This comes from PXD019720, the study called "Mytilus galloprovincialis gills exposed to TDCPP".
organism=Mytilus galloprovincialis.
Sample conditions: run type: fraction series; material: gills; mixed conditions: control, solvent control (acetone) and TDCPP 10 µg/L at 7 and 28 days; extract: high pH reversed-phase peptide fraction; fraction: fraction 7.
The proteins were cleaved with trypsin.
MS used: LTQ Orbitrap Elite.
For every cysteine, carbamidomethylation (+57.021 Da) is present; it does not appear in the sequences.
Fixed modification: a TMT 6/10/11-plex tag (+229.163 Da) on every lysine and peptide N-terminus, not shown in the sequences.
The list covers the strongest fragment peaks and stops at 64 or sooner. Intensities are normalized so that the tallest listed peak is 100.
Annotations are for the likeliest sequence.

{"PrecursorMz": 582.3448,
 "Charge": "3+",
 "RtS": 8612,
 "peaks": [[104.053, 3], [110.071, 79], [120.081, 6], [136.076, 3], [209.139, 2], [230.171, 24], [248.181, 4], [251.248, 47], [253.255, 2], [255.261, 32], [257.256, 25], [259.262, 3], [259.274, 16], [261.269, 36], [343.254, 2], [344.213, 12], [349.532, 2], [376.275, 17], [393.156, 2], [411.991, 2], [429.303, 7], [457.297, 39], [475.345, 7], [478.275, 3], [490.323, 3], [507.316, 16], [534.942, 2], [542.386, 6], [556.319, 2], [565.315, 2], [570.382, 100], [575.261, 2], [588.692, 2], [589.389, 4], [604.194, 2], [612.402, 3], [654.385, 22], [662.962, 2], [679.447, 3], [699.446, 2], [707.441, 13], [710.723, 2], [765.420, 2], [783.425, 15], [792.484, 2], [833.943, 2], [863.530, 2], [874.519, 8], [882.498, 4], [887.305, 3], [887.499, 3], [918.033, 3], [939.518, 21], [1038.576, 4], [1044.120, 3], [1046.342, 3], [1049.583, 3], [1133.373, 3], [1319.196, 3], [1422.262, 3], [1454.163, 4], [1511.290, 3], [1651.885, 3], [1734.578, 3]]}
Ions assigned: immonium M (104.05); immonium H (110.07); immonium F (120.08); tag ion (230.17); b1 (344.21); y1 (376.28); a2 (429.30); b2 (457.30); y2 (507.32); a3 (542.39); b3 (570.38); y3 (654.39); a4 (679.45); b4 (707.44); y4-H2O (765.42); y4 (783.43); b6 (863.53); y5 (882.50); y6 (939.52); y7 (1038.58)
Proposed sequence: NLLHVGVEFMK
Probability correct: 99%
Other contenders: -
Modified residues: only the fixed ones
Elemental formula: C75[13C]8H135N17[15N]2O19S
Intensity explained: 60%
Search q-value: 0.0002
Order not shown by the fragments: none